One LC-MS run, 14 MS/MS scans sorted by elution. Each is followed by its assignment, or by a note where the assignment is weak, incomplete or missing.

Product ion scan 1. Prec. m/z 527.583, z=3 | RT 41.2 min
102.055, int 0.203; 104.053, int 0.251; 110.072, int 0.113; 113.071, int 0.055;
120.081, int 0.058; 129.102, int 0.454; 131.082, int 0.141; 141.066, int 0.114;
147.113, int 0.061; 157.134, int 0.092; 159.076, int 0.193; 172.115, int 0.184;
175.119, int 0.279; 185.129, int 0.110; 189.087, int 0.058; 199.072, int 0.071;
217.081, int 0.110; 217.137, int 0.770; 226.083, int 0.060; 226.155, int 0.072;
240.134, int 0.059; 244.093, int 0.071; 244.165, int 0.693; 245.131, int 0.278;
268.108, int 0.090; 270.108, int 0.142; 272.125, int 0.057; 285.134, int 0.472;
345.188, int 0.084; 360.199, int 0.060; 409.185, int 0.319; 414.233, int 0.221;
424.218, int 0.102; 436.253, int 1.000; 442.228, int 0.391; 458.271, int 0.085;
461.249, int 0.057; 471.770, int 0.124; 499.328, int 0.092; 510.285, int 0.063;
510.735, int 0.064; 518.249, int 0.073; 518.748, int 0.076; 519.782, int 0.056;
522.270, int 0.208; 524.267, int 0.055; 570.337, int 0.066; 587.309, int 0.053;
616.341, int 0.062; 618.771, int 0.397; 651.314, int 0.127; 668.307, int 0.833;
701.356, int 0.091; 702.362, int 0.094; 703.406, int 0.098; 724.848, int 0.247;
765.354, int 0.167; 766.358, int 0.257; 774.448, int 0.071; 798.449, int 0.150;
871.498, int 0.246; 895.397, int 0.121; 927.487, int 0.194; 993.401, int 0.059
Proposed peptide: MLVTDRDC(+57.02)QTGGAR at M+1 (very strong)
Assigned peaks:
- 104.05: immonium M
- 175.12: y1
- 217.14: a2
- 245.13: b2
- 360.20: y4
- 461.25: y5
- 510.74: y9^2
- 618.77: y11^2
- 668.31: y12^2
- 724.85: y13^2

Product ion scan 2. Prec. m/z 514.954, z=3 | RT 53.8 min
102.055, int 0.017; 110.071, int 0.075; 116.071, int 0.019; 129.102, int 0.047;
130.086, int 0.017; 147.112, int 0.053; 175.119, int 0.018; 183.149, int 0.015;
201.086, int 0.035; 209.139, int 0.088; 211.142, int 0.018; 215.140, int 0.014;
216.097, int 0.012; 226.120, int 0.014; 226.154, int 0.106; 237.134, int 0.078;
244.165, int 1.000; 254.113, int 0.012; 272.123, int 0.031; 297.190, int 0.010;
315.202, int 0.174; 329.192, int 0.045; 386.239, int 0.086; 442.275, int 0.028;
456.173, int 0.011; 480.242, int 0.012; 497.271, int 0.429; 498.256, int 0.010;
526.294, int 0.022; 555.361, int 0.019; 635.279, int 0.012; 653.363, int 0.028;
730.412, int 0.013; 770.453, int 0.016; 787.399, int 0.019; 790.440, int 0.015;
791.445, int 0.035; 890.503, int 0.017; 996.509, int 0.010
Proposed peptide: HVPLVEHNAVEGIK at M+1 (moderate); MSAFKSLPTPPAAPK (very weak)
Assigned peaks for the first candidate:
- 102.06: immonium E
- 110.07: immonium H
- 129.10: y1-H2O
- 130.09: y1-NH3
- 147.11: y1
- 209.14: a2
- 237.13: b2
- 329.19: b6-H2O^2
- 653.36: y12^2
- 730.41: y7
- 996.51: y9

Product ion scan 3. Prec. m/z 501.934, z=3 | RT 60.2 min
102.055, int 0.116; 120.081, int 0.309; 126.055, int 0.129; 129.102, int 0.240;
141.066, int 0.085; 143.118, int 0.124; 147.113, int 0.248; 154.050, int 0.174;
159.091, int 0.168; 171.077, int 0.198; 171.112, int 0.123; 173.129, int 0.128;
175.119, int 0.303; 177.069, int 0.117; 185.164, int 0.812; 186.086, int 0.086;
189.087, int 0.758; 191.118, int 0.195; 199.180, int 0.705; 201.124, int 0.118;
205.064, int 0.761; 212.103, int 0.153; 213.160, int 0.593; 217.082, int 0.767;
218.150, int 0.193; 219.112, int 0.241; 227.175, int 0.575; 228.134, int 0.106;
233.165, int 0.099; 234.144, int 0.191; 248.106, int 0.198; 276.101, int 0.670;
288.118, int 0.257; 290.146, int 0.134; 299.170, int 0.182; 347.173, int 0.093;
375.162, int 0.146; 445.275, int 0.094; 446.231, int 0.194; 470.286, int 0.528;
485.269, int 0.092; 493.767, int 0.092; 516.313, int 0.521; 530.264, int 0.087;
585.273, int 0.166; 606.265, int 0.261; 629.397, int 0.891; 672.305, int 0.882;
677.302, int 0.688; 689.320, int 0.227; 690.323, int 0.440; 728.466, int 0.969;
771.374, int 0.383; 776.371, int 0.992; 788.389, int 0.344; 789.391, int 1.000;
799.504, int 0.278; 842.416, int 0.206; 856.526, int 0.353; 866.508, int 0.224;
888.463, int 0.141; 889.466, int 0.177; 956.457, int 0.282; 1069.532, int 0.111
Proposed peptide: LSTWAEQIKPDSK at M+1 (weak)
Assigned peaks:
- 102.06: immonium E
- 129.10: y1-H2O
- 147.11: y1
- 159.09: immonium W
- 173.13: a2
- 201.12: b2
- 234.14: y2
- 446.23: y4

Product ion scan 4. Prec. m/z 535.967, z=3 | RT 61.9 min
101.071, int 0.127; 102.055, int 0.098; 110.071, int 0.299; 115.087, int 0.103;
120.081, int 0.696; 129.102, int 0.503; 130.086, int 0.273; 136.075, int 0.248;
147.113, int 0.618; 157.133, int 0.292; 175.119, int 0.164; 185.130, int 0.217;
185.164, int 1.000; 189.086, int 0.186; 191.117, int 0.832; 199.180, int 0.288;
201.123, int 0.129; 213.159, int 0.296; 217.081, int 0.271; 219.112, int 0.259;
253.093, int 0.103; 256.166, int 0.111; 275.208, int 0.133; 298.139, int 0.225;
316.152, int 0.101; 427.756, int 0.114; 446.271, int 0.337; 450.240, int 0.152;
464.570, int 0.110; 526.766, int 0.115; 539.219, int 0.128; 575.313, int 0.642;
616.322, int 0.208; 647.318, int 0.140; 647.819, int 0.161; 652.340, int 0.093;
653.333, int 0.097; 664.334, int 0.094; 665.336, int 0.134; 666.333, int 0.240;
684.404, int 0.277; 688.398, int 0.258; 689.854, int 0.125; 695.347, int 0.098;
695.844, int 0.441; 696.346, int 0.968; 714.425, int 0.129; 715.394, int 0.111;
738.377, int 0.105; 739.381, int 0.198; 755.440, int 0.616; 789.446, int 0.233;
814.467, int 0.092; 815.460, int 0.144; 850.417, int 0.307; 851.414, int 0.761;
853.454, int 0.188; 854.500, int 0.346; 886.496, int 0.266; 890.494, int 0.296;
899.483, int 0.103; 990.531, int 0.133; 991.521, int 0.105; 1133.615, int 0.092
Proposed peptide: ILHDHVTTIEGLTR at M+1 (very strong)
Assigned peaks:
- 102.06: immonium E
- 110.07: immonium H
- 175.12: y1
- 199.18: a2
- 446.27: y4
- 450.24: b8-H2O^2
- 575.31: y5
- 616.32: b5
- 688.40: y6
- 689.85: y12^2
- 715.39: b6
- 789.45: y7
- 890.49: y8
- 899.48: b8-H2O

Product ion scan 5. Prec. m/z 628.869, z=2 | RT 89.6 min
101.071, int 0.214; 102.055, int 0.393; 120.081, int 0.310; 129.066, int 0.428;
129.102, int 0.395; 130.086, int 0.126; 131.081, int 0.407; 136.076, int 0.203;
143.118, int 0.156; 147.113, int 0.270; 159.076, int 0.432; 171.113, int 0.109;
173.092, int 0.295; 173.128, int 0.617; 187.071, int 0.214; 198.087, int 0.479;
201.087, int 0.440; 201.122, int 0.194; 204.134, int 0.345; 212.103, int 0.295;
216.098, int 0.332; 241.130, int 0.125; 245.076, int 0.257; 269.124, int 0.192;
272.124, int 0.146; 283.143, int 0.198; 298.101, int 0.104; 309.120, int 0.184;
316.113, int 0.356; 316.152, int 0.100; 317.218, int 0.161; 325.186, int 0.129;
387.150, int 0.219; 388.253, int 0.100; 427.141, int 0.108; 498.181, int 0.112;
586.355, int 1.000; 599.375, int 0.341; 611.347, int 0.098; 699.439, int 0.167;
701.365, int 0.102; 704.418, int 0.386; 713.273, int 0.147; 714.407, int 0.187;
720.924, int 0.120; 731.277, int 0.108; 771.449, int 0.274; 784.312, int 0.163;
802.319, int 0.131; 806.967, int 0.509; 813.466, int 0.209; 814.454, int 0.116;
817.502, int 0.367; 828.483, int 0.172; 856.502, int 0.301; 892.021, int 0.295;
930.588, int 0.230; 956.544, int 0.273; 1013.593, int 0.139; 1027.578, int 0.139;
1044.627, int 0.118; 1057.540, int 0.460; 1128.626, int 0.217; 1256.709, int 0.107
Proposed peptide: NPNLITLETIK at M+1 (very strong)
Assigned peaks:
- 102.06: immonium E
- 129.10: y1-H2O
- 130.09: y1-NH3
- 147.11: y1
- 212.10: b2
- 309.12: b3-NH3
- 704.42: y6
- 817.50: y7
- 930.59: y8
- 1044.63: y9

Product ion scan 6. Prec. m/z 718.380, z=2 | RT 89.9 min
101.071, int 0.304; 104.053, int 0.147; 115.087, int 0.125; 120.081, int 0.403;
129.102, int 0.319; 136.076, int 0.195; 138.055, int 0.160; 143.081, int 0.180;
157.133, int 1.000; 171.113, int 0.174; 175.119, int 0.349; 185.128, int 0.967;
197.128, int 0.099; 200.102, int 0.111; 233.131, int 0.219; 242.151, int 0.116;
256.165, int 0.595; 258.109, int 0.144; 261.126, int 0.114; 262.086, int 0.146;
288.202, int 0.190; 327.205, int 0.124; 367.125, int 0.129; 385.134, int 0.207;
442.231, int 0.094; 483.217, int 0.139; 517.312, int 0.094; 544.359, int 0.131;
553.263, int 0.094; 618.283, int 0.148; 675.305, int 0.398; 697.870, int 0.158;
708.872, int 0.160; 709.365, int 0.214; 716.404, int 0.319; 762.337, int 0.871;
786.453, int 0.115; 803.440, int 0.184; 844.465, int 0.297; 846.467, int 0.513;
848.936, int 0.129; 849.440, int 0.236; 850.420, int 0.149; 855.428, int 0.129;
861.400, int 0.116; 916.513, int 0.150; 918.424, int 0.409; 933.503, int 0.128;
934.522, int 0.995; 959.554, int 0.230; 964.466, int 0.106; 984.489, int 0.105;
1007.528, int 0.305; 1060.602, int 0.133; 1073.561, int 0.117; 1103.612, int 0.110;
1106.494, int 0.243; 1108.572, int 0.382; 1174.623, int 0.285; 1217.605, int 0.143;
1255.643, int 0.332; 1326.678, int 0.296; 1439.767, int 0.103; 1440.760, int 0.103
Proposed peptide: QGDTVPVTLTFEK at M+1 (weak)
Assigned peaks:
- 101.07: a1
- 120.08: immonium F
- 129.10: y1-H2O
- 385.13: b4-NH3
- 483.22: b5-H2O
- 708.87: precursor-H2O^2
- 709.37: precursor-NH3^2
- 916.51: y8-H2O
- 934.52: y8

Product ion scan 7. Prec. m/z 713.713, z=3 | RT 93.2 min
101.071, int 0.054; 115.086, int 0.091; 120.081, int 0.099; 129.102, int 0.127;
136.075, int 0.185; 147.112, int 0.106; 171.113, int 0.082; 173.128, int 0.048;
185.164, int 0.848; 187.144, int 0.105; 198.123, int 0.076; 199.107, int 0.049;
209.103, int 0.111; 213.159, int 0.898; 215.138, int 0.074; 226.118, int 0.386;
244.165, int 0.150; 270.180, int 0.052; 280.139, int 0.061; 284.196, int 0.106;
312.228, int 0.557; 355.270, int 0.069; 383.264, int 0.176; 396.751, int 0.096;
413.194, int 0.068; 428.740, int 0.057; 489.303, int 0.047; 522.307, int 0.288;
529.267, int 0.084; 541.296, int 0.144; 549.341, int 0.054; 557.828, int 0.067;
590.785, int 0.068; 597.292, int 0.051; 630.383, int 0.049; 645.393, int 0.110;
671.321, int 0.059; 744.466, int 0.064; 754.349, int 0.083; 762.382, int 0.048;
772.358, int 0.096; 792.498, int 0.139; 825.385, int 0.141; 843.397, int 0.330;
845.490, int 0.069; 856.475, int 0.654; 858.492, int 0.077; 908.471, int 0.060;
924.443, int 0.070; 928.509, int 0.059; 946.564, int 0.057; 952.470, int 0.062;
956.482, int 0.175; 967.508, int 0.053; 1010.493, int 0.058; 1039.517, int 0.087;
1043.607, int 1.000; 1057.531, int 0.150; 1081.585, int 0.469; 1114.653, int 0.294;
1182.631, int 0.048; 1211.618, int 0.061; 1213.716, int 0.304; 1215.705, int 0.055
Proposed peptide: AHAIDYTALTPQPELGEAIK at M+1 (very strong)
Assigned peaks:
- 101.07: immonium Q
- 129.10: y1-H2O
- 136.08: immonium Y
- 147.11: y1
- 209.10: b2
- 280.14: b3
- 413.19: b8-H2O^2
- 428.74: y8^2
- 529.27: b10^2
- 541.30: y10^2
- 630.38: y6
- 754.35: b7-H2O
- 772.36: b7
- 825.39: b8-H2O
- 843.40: b8
- 856.48: y8
- 956.48: b9
- 967.51: y9-NH3
- 1039.52: b10-H2O
- 1057.53: b10
- 1081.59: y10
- 1182.63: y11

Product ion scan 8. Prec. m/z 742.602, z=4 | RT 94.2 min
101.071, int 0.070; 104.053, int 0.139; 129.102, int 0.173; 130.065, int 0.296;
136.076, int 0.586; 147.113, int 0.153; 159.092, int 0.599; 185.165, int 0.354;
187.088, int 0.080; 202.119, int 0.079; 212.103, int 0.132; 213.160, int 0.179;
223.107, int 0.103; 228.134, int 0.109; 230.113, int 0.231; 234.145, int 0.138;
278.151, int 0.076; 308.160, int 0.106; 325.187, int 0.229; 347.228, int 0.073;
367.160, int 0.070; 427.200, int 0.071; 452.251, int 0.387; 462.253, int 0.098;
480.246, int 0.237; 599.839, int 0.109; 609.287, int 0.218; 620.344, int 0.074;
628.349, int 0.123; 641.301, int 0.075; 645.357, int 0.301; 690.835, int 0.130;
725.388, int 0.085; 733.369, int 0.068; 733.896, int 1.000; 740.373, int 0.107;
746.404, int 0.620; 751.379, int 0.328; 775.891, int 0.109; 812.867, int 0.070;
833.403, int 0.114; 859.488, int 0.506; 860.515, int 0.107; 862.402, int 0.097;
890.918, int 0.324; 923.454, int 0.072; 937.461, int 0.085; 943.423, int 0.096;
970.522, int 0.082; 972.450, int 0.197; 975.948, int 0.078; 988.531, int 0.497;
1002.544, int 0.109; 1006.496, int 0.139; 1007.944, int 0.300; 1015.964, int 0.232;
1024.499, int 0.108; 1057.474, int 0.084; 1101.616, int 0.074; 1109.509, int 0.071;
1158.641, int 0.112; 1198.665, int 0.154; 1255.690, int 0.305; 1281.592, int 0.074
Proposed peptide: NPIPPTMWSYN(+0.98)DAVVDDKYDPDASKK (very strong)
Assigned peaks:
- 104.05: immonium M
- 129.10: y1-H2O
- 136.08: immonium Y
- 147.11: y1
- 159.09: immonium W
- 212.10: b2
- 308.16: b3-NH3
- 325.19: b3
- 427.20: int. PPTM
- 620.34: b6
- 641.30: y11^2
- 645.36: y6
- 690.84: y12^2
- 733.37: b7-H2O
- 740.37: y13^2
- 751.38: b7
- 775.89: y14^2
- 833.40: y15^2
- 890.92: y16^2
- 923.45: y8
- 937.46: b8
- 972.45: y17^2
- 1015.96: y18^2
- 1024.50: b9
- 1281.59: y11

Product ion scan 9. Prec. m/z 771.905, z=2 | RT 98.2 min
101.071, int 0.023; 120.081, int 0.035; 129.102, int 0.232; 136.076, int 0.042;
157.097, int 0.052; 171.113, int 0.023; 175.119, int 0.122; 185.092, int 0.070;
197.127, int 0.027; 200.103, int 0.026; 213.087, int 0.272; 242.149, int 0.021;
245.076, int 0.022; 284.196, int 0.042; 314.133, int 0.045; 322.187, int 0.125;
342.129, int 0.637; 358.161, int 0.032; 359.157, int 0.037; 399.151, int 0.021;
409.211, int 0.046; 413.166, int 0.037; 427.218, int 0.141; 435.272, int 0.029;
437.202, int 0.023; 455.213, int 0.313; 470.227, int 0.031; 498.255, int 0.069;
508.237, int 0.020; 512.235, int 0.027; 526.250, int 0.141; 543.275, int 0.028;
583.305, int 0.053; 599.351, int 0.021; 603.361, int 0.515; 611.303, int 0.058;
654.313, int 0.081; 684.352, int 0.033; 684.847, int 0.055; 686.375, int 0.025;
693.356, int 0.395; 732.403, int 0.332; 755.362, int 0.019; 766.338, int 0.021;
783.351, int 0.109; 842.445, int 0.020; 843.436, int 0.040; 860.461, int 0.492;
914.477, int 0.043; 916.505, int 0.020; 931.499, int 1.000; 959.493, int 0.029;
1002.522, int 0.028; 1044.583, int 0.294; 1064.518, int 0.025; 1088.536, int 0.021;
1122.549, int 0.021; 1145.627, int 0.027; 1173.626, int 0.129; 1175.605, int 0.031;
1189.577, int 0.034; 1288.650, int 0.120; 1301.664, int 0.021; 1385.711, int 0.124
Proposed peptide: GVPDEIAQEPAIFR at M+1 (very strong)
Assigned peaks:
- 101.07: immonium Q
- 120.08: immonium F
- 129.10: a2
- 157.10: b2
- 175.12: y1
- 185.09: int. PD-CO
- 197.13: int. VP
- 200.10: int. AQ
- 213.09: int. PD
- 245.08: int. DE
- 322.19: y2
- 342.13: int. PDE
- 358.16: int. DEI
- 435.27: y3
- 455.21: int. PDEI
- 526.25: int. PDEIA
- 583.31: a6
- 603.36: y5
- 611.30: b6
- 654.31: int. PDEIAQ
- 684.35: y12-H2O^2
- 684.85: y12-NH3^2
- 693.36: y12^2
- 732.40: y6
- 842.45: y7-H2O
- 843.44: y7-NH3
- 860.46: y7
- 914.48: y8-NH3
- 931.50: y8
- 1044.58: y9
- 1173.63: y10
- 1288.65: y11
- 1385.71: y12

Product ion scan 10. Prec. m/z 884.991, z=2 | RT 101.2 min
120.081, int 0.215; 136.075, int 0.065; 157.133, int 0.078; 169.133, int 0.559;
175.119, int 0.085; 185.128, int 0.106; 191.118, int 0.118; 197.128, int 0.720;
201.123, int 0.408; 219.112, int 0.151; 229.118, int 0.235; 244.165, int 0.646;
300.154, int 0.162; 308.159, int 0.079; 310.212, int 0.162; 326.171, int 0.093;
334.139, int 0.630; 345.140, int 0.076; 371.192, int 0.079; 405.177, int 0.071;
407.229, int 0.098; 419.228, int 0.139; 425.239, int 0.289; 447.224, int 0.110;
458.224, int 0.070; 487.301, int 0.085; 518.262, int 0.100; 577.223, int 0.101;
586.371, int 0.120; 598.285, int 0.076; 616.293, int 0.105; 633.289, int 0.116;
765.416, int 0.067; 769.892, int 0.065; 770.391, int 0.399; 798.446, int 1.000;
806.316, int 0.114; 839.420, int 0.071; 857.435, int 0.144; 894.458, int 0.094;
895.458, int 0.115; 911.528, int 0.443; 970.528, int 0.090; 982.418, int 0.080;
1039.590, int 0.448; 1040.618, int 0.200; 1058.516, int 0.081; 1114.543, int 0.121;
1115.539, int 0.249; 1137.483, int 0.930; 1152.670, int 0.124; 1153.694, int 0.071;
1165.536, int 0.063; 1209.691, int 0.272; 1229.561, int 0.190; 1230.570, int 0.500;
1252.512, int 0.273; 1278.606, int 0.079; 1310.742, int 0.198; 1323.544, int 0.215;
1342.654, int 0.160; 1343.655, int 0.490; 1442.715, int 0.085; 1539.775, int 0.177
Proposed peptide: IASGETGLQLPDVNVVR at M+1 (very strong)
Assigned peaks:
- 157.13: a2
- 175.12: y1
- 185.13: b2
- 244.17: a3
- 326.17: int. LPD
- 345.14: int. ASGE
- 425.24: int. LPDV
- 458.22: b5
- 487.30: y4
- 586.37: y5
- 598.29: b7-H2O
- 616.29: b7
- 798.45: y7
- 839.42: b9-H2O
- 857.44: b9
- 911.53: y8
- 970.53: b10
- 1039.59: y9
- 1152.67: y10
- 1209.69: y11
- 1310.74: y12

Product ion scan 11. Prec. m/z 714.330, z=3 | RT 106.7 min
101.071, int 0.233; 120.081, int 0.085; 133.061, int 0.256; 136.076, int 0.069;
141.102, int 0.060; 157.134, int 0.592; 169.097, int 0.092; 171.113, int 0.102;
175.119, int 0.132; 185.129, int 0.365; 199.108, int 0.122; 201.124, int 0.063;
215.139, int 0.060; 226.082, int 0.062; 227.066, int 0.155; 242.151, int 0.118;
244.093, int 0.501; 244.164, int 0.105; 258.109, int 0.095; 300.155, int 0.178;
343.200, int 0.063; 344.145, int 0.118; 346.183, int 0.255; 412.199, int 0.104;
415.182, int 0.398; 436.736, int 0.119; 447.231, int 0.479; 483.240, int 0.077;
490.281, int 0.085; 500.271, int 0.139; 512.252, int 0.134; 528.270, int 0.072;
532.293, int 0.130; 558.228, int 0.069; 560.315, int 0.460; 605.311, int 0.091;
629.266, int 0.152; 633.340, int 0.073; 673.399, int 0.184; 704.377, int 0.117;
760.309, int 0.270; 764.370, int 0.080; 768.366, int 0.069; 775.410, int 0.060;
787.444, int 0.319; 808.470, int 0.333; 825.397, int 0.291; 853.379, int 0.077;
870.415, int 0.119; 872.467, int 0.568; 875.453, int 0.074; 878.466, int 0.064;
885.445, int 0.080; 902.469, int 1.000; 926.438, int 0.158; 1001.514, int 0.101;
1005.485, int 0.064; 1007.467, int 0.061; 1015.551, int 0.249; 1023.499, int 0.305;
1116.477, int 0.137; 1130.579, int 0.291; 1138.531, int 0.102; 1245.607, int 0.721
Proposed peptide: DASHFAMLQDPTGYDAMIR at M+2 (very strong)
Assigned peaks:
- 101.07: immonium Q
- 120.08: immonium F
- 136.08: immonium Y
- 175.12: y1
- 490.28: y4
- 512.25: y9^2
- 558.23: b5
- 605.31: y5
- 629.27: b6
- 760.31: b7
- 768.37: y6
- 825.40: y7
- 926.44: y8
- 1005.49: y9-H2O
- 1023.50: y9
- 1116.48: b10
- 1138.53: y10

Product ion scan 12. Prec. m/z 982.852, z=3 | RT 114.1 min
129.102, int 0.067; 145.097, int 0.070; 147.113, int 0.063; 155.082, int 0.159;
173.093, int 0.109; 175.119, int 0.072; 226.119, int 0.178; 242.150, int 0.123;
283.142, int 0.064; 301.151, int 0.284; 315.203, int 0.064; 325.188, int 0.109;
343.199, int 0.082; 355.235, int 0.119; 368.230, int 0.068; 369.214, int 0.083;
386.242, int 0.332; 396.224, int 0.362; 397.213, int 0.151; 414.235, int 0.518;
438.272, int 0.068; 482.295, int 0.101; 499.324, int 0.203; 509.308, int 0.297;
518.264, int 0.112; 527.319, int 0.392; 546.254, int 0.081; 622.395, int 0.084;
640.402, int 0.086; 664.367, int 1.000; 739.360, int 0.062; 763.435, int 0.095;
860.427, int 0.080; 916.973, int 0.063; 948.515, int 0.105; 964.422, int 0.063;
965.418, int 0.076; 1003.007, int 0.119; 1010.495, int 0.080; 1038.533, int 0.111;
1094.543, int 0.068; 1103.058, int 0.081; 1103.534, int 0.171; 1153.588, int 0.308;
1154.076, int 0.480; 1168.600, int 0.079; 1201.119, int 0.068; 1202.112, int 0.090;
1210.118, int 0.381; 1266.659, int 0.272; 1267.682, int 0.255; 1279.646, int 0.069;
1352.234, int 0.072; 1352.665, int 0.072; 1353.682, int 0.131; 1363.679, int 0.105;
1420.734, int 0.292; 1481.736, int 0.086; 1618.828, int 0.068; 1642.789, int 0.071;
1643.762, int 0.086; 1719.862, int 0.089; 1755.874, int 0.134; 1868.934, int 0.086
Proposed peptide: ATAGLIITEATAITHQGQGYANVPGLYSK at M+1 (very strong)
Assigned peaks:
- 129.10: y1-H2O
- 145.10: a2
- 147.11: y1
- 155.08: b2-H2O
- 173.09: b2
- 226.12: b3-H2O
- 242.15: int. AGL
- 283.14: b4-H2O
- 301.15: b4
- 343.20: int. TAGL
- 355.24: int. AGLI
- 386.24: a5
- 396.22: b5-H2O
- 397.21: y3
- 414.24: b5
- 499.32: a6
- 509.31: b6-H2O
- 518.26: int. PGLYS
- 527.32: b6
- 622.40: b7-H2O
- 640.40: b7
- 664.37: y6
- 763.44: y7
- 860.43: y16^2
- 916.97: y17^2
- 948.52: y9
- 1003.01: y19^2
- 1038.53: y20^2
- 1094.54: y10-NH3
- 1103.06: y21^2
- 1168.60: y11
- 1201.12: y23-H2O^2
- 1210.12: y23^2
- 1266.66: y24^2
- 1353.68: y13
- 1481.74: y14

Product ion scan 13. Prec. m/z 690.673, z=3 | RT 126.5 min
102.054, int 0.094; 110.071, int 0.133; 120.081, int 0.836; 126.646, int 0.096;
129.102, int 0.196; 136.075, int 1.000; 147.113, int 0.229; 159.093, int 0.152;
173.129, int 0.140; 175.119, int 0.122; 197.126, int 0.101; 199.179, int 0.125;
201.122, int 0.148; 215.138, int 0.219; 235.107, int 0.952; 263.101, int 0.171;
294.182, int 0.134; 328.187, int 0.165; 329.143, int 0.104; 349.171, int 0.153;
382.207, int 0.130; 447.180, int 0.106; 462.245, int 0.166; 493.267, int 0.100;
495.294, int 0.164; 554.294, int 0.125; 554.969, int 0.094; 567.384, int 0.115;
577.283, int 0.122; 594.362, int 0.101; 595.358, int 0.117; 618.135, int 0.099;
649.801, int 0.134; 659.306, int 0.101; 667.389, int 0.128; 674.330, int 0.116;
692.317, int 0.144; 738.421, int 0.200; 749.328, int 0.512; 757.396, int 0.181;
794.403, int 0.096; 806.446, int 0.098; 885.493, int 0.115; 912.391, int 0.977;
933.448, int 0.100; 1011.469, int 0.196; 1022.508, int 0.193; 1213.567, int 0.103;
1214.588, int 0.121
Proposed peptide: DFPGLNLVTTVYGDDLSDK at M+1 (very strong)
Assigned peaks:
- 120.08: immonium F
- 129.10: y1-H2O
- 136.08: immonium Y
- 147.11: y1
- 173.13: int. VT-CO
- 201.12: int. VT
- 235.11: a2
- 263.10: b2
- 349.17: y3
- 382.21: int. PGLN
- 495.29: int. PGLNL
- 577.28: y5
- 594.36: int. PGLNLV
- 692.32: y6
- 749.33: y7
- 757.40: b7
- 912.39: y8
- 1011.47: y9
- 1213.57: y11

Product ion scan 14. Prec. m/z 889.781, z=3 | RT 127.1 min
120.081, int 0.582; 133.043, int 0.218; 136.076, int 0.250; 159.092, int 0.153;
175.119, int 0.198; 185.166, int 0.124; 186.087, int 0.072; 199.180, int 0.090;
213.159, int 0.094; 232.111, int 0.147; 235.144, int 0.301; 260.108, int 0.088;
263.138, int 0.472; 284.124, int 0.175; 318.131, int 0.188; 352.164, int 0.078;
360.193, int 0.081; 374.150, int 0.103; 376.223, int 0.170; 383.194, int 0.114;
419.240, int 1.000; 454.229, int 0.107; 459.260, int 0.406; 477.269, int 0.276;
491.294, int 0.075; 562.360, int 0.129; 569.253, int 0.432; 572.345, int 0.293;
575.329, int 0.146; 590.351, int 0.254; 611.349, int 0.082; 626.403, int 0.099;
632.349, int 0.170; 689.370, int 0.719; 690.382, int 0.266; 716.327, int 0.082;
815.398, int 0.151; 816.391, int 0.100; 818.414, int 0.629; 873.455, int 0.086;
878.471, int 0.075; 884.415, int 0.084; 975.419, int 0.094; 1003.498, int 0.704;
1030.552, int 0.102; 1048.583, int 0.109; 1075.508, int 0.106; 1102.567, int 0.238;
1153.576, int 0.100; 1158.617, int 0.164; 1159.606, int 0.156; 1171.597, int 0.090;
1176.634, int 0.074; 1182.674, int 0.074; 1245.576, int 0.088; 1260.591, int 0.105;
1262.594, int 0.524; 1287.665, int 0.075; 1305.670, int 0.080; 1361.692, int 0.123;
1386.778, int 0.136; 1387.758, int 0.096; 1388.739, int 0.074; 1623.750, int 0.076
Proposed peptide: YVLTLPADVADFVC(+57.02)VNAEGGGVPFR at M+1 (very strong)
Assigned peaks:
- 120.08: immonium F
- 133.04: immonium C(cam)
- 136.08: immonium Y
- 175.12: y1
- 185.17: int. VL-CO
- 186.09: int. NA
- 213.16: int. VL
- 232.11: int. VC(+57.02)-CO
- 235.14: a2
- 260.11: int. VC(+57.02)
- 263.14: b2
- 284.12: int. PAD
- 374.15: int. C(+57.02)VN
- 376.22: b3
- 383.19: int. PADV
- 419.24: y3
- 454.23: int. PADVA
- 459.26: b4-H2O
- 477.27: b4
- 562.36: a5
- 569.25: int. PADVAD
- 572.35: b5-H2O
- 575.33: y5
- 590.35: b5
- 632.35: y6
- 689.37: y7
- 818.41: y8
- 1003.50: y10
- 1102.57: y11
- 1158.62: b11
- 1245.58: y12-NH3
- 1262.59: y12
- 1287.67: b12-H2O
- 1305.67: b12
- 1623.75: y15

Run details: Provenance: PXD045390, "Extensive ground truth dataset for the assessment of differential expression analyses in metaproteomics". Protease for the digest: trypsin. Setup: Orbitrap Exploris 480, HCD.